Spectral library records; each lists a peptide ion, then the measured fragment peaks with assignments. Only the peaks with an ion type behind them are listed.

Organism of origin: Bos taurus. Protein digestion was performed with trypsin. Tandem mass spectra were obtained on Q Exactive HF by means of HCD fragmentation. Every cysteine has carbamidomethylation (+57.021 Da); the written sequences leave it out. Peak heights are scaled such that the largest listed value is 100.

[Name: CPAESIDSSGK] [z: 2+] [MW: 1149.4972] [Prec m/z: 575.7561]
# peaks
147.113 78.9 = y1; 204.135 87.1 = y2; 329.130 62.8 = b3
493.228 49.9 = y5; 495.740 58.0 = y10(2+); 566.752 67.1 = precursor-H2O(2+)
693.339 80.4 = y7; 893.422 100.0 = y9
Probability: 99%